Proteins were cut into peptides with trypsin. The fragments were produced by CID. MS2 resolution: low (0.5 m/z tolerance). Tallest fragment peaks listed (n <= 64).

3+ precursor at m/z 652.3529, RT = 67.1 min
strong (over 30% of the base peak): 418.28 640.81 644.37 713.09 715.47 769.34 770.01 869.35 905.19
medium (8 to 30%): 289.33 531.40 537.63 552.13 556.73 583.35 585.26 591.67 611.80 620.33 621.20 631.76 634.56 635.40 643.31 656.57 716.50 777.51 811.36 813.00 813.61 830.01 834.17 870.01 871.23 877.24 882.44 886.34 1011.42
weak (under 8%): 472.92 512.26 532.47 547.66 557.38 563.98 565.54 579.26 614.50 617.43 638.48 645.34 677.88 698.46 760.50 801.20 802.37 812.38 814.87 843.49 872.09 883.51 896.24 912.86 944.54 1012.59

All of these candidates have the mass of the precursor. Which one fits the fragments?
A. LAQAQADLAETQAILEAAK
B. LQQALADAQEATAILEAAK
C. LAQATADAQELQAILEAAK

A, namely LAQAQADLAETQAILEAAK. Per candidate, the matched b and y ions number 16 for A, 6 for B and 10 for C.

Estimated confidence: 99%
Fragment annotation: y3 = 289.33; y4 = 418.28; y5 = 531.40; y6 = 644.37; y7 = 715.47; y8 = 843.49; y9 = 944.54; y9(2+) = 472.92; y10(2+) = 537.63; y17(2+) = 886.34; b5 = 512.26; b6 = 583.35; b8 = 811.36; b9 = 882.44; b10 = 1011.42; b11(2+) = 556.73; b13(2+) = 656.57; b14(2+) = 713.09; b15(2+) = 769.34; b16(2+) = 834.17; b17(2+) = 869.35; b18(2+) = 905.19; y13-18(2+) = 677.88; y15-18(2+) = 777.51; y16-18(2+) = 813.00; b12-18(2+) = 611.80; b15-18(2+) = 760.50; y5+i = 532.47; y6+i = 645.34; y7+i = 716.50; b8+i = 812.38; b9+i = 883.51; b10+i = 1012.59